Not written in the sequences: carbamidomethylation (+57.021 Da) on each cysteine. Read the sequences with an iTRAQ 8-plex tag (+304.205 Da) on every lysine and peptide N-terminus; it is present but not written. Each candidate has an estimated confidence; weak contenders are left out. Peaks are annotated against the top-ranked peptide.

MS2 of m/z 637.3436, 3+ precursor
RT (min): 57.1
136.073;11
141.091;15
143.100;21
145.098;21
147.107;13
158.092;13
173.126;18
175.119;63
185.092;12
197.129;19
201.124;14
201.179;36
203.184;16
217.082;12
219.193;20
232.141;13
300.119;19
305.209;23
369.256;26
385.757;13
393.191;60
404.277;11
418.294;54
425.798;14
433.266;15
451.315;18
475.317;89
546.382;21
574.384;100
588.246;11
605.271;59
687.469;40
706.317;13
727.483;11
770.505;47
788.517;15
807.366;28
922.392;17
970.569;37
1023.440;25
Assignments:
- 175.119: y1
- 393.191: y3
- 605.271: y5
- 706.317: y6
- 807.366: y7
- 922.392: y8
- 1023.440: y9
- 418.294: b1
- 475.317: b2
- 574.384: b3
- 687.469: b4
- 788.517: b5
- 158.092: y1-NH3
- 588.246: y5-NH3
- 770.505: b5-H2O
- 201.124: internal TV
- 217.082: internal TD
- 300.119: internal PDS
Leading candidate: LGVLTVTDTTPDSMR
Chance of being right: 99%
Next best: none
Modifications: only the fixed ones; Calculated mass: 1909.0133 Da; Cleavages seen: 12 of 14; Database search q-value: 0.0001; Measured neutral mass: 1909.009 Da

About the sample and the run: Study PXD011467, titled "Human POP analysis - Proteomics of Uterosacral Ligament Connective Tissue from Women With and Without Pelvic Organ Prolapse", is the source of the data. Sample organism: Homo sapiens. Recorded for this sample: material: uterosacral ligament connective tissue. Peptides were produced with trypsin as the protease. Data were collected on Q Exactive.